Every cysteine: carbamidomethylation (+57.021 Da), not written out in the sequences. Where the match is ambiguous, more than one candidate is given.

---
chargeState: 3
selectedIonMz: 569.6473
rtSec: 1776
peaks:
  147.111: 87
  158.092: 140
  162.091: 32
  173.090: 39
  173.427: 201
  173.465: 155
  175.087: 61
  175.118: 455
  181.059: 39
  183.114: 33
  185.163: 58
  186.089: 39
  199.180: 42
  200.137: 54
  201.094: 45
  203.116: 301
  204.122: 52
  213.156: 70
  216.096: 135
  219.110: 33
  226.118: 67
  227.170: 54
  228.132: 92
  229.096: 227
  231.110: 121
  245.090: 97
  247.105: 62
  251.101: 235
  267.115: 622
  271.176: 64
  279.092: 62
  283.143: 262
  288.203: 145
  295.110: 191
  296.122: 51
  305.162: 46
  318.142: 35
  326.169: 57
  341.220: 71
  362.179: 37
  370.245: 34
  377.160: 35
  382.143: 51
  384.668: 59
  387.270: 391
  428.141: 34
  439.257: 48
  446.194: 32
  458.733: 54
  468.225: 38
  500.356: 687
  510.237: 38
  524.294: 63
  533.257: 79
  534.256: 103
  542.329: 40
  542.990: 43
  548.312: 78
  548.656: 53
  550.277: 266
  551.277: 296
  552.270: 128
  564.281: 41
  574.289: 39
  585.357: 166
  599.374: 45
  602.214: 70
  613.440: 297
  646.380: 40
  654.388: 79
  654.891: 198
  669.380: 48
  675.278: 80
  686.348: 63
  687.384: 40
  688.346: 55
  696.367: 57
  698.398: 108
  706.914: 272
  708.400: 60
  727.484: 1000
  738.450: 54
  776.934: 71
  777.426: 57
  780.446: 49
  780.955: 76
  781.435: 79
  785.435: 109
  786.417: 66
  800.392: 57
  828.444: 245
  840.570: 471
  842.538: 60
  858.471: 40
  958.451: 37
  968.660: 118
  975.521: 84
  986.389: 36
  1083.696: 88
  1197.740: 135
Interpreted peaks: [(175.118, "y1"), (288.203, "y2"), (387.270, "y3"), (500.356, "y4"), (613.440, "y5"), (727.484, "y6"), (840.570, "y7"), (968.660, "y8"), (1083.696, "y9"), (1197.740, "y10"), (599.374, "y10(2+)"), (706.914, "y12(2+)"), (780.446, "y13(2+)"), (295.110, "b2"), (382.143, "b3"), (158.092, "y1-NH3"), (271.176, "y2-NH3"), (370.245, "y3-NH3"), (654.388, "y11-H2O(2+)"), (654.891, "y11-NH3(2+)"), (698.398, "y12-NH3(2+)"), (318.142, "b3-CH4SO"), (675.278, "b6-CH4SO"), (267.115, "a2"), (548.312, "precursor-CH4SO(3+)"), (200.137, "IN-CO internal"), (216.096, "SQ internal"), (228.132, "IN internal"), (341.220, "INI internal"), (780.955, "y13(2+)+i")]
Likeliest peptide: M(ox)FSQNDKINILVIR [0.99]
Calculated monoisotopic mass: 1705.9185 Da
Explained intensity: 52%
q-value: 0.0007
Source protein: Heptosyltransferase (HMPREF0397_0069, D5RA34)
Order taken from the database: none

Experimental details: Sample: Fusobacterium nucleatum subsp. nucleatum ATCC 23726. Conditions of this sample: strain: ATCC 23726. Protease: trypsin. Instrument = Orbitrap Fusion; fragmentation = HCD.